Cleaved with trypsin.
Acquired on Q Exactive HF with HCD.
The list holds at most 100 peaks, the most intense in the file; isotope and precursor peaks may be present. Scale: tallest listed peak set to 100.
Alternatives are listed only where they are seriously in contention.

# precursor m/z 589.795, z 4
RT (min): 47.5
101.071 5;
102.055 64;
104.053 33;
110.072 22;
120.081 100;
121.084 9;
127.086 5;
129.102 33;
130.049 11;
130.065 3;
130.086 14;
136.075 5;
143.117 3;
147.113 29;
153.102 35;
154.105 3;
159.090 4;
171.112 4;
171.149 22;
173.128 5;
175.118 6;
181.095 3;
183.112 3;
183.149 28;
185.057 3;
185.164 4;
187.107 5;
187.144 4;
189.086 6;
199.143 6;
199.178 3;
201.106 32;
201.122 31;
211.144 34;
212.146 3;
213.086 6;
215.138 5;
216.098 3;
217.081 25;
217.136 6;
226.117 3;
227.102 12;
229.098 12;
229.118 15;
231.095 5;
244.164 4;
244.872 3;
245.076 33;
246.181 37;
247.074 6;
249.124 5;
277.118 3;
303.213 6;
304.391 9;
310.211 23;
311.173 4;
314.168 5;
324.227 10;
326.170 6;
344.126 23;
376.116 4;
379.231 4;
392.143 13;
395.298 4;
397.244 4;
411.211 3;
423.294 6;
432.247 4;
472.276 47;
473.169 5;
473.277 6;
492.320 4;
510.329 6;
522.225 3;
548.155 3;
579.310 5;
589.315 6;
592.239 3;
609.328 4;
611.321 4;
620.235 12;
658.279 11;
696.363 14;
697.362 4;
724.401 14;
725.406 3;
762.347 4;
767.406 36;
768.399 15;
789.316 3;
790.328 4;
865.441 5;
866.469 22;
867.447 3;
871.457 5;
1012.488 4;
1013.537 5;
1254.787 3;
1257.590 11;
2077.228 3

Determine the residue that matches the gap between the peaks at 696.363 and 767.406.
Difference 71.043, in line with alanine (A) (residue mass 71.037).

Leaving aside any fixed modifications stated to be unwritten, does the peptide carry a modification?
None.

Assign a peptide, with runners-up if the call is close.
* LPIVSMTEPMDEFVASHPEVK | 99%

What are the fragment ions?
147.113 -> y1+ | 246.181 -> y2+ | 472.276 -> y4+ | 609.328 -> y5+ | 696.363 -> y6+ | 767.406 -> y7+ | 866.469 -> y8+ | 1013.537 -> y9+ | 211.144 -> b2+ | 324.227 -> b3+ | 423.294 -> b4+ | 510.329 -> b5+ | 871.457 -> b8+ | 129.102 -> y1-H2O+ | 130.086 -> y1-NH3+ | 492.320 -> b5-H2O+ | 724.401 -> b7-H2O+ | 183.149 -> a2+ | 395.298 -> a4+ | 143.117 -> int VA-CO | 171.112 -> int VA | 187.107 -> int VS | 201.106 -> int PM-CO | 201.122 -> int EV-CO | 213.086 -> int TE-H2O | 217.081 -> int DE-CO | 227.102 -> int EP | 229.098 -> int PM | 229.118 -> int EV | 231.095 -> int TE | 245.076 -> int DE | 247.074 -> int MD | 249.124 -> int EF-CO | 277.118 -> int EF | 310.211 -> int PIV | 326.170 -> int PEV | 344.126 -> int PMD | 376.116 -> int MDE | 392.143 -> int DEF | 397.244 -> int PIVS | 473.169 -> int EPMD | 620.235 -> int PMDEF | 102.055 -> E immonium | 104.053 -> M immonium | 110.072 -> H immonium | 120.081 -> F immonium | 121.084 -> F immonium isotope | 212.146 -> b2+ isotope | 473.277 -> y4+ isotope | 697.362 -> y6+ isotope | 725.406 -> b7-H2O+ isotope

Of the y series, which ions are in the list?
y1, y2, y4, y5, y6, y7, y8 and y9.

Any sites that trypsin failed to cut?
No site was missed.

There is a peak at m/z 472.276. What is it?
The peak at m/z 472.276 belongs to y4+, i.e. the last 4 residues (PEVK), charge 1+.